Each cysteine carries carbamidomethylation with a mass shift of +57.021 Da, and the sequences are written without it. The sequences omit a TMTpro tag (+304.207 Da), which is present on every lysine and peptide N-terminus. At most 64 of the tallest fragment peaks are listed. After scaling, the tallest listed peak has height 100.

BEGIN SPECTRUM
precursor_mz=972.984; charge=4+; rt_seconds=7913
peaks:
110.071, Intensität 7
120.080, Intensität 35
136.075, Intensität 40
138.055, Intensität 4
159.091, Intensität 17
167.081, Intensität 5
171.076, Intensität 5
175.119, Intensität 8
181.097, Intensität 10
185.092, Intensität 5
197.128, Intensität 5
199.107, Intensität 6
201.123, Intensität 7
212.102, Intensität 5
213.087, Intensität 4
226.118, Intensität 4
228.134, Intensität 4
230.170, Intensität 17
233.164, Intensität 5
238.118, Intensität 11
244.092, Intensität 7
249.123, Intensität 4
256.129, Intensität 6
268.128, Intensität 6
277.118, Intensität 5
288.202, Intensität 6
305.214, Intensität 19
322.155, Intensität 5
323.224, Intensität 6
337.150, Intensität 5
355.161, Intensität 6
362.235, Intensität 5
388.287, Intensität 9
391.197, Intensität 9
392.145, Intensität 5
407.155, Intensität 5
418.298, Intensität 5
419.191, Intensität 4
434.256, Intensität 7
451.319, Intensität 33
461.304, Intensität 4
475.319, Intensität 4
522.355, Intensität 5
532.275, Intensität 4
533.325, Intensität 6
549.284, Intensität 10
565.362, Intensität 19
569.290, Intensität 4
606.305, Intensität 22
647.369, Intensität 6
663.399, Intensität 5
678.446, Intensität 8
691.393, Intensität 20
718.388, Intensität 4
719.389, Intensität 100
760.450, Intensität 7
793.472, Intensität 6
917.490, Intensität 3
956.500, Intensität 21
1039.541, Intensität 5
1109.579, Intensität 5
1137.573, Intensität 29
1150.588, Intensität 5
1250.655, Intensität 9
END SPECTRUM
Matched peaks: 120.08 = immonium F, 136.08 = immonium Y, 159.09 = immonium W, 167.08 = int PS-H2O, 181.10 = int PT-H2O, 185.09 = int PS, 199.11 = int PT, 201.12 = int SL, 213.09 = int DP, 228.13 = int LN, 238.12 = int PTG-H2O, 244.09 = int QD, 249.12 = int FE-CO, 256.13 = int PTG, 277.12 = int FE, 305.21 = tag ion, 392.15 = int FED, 407.16 = int YQD, 419.19 = int PTGY, 434.26 = b1, 451.32 = y1, 532.28 = int PTGYL, 549.28 = b2, 565.36 = y2, 606.31 = b3, 678.45 = y3, 691.39 = a4, 719.39 = b4, 793.47 = y4, 917.49 = b6, 956.50 = b7-H2O, 1039.54 = y6, 1109.58 = a8, 1137.57 = b8, 1250.66 = b9
Proposed sequence: EDGLPTGYLFVWYQDPSTSLFEDMDLNK, high
Modifications: only the fixed ones
Elemental formula: C166[13C]14H264N34[15N]4O55S
Share of listed intensity explained: 75%
Bond coverage: 12 of 27
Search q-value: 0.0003
Protein: Peptidyl-prolyl cis-trans isomerase FKBP10 (Fkbp10, Q61576)
Species: Mus musculus

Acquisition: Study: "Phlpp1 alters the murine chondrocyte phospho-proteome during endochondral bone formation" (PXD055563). The sample comes from Mus musculus. Sample conditions: material: chondrocytes; extract: total protein (unenriched); fraction: 06. The protease here was trypsin. What were the spectra measured on? Orbitrap Fusion Lumos.